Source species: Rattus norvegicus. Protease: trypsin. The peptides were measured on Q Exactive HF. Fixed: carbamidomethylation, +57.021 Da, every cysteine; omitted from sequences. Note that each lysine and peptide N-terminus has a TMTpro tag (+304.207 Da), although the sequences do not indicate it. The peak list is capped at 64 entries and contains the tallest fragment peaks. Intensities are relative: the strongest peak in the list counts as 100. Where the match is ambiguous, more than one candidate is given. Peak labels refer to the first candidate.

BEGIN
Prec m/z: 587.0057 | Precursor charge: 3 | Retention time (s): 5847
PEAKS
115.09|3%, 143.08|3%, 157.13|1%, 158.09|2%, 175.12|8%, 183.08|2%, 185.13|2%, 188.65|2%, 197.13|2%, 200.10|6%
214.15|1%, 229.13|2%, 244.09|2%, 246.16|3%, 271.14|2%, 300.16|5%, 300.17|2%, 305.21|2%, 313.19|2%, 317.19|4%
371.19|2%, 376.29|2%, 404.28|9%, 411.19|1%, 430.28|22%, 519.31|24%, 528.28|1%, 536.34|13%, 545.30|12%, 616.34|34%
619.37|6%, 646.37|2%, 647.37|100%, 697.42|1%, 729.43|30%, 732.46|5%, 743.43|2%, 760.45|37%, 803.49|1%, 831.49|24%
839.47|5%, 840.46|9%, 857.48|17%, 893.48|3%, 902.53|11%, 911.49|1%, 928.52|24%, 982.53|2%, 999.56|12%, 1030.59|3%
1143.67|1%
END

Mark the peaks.
| m/z | ion |
|---|---|
| 175.12 | y1 +R |
| 246.16 | y2 +A |
| 317.19 | y3 +A |
| 430.28 | y4 +L |
| 545.30 | y5 +D |
| 616.34 | y6 +A |
| 729.43 | y7 +L |
| 857.48 | y8 +Q |
| 928.52 | y9 +A |
| 999.56 | y10 +A |
| 404.28 | b1 +V |
| 519.31 | b2 +D |
| 647.37 | b3 +Q |
| 760.45 | b4 +L |
| 831.49 | b5 +A |
| 902.53 | b6 +A |
| 1030.59 | b7 +Q |
| 1143.67 | b8 +L |
| 158.09 | y1-NH3 |
| 229.13 | y2-NH3 |
| 300.17 | y3-NH3 |
| 528.28 | y5-NH3 |
| 839.47 | y8-H2O |
| 840.46 | y8-NH3 |
| 911.49 | y9-NH3 |
| 982.53 | y10-NH3 |
| 743.43 | b4-NH3 |
| 376.29 | a1 |
| 619.37 | a3 |
| 732.46 | a4 |
| 803.49 | a5 |
| 115.09 | internal AA-CO |
| 143.08 | internal AA |
| 157.13 | internal LA-CO |
| 185.13 | internal LA |
| 200.10 | internal AQ |
| 244.09 | internal DQ |
| 271.14 | internal AAQ |
| 300.16 | internal LAD |
| 313.19 | internal QLA |
| 371.19 | internal ADLA |
| 305.21 | cleaved tag |

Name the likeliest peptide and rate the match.
1. VDQLAAQLADLAAR [firm, 99%]

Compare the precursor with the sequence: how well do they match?
With a calculated m/z of 587.0060, the error comes to -0.4 ppm.